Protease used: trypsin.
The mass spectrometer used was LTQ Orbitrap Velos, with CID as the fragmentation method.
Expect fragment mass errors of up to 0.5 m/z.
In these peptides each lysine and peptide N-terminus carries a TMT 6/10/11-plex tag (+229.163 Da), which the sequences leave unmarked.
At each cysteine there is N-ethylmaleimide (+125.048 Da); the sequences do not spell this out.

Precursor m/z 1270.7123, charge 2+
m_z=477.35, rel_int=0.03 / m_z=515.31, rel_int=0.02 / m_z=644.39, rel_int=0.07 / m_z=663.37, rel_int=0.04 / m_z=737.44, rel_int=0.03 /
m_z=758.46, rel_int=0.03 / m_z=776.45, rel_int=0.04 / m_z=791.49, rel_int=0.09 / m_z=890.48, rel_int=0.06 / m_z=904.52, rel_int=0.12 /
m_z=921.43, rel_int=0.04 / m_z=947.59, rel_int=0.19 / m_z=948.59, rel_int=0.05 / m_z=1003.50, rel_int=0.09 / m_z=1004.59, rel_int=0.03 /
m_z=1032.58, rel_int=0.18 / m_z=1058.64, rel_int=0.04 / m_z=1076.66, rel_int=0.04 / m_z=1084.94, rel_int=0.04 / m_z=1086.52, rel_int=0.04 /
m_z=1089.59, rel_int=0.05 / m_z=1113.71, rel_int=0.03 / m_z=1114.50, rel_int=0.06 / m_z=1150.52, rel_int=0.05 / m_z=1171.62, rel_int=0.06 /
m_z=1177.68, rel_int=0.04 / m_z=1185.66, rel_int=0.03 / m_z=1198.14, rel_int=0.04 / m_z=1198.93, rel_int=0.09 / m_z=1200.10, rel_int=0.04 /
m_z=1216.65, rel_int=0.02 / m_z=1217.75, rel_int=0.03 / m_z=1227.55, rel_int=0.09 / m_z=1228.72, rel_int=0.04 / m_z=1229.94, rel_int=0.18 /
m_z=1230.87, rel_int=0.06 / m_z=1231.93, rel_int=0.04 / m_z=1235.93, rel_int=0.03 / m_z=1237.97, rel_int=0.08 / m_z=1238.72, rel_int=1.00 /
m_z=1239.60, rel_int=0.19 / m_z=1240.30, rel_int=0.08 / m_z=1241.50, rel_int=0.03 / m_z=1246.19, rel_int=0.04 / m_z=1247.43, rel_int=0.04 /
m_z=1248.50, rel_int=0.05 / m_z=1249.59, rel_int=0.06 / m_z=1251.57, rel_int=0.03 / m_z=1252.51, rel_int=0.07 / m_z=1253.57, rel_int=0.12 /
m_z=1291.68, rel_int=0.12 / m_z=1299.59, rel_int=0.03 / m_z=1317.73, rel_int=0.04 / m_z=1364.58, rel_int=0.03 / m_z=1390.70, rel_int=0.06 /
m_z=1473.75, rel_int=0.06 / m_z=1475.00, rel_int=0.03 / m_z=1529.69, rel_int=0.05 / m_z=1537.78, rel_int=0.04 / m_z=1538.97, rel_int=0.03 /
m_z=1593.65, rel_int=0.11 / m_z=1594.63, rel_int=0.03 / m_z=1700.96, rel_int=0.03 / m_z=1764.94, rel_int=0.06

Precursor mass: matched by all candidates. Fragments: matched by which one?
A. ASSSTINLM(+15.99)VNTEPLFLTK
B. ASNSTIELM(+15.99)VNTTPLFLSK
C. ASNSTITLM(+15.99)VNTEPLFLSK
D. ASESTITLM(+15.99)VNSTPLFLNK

A

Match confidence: confident, 99%
Peaks accounted for: 477.35 y2, 663.37 b5, 737.44 y4, 758.46 b6-H2O, 776.45 b6, 890.48 b7, 947.59 y6, 948.59 y6 M+1, 1003.50 b8, 1004.59 b8 M+1, 1058.64 y7-H2O, 1076.66 y7, 1150.52 b9, 1177.68 y8, 1249.59 b10, 1291.68 y9, 1390.70 y10, 1537.78 y11, 1538.97 y11 M+1, 1593.65 b13, 1594.63 b13 M+1, 1764.94 y13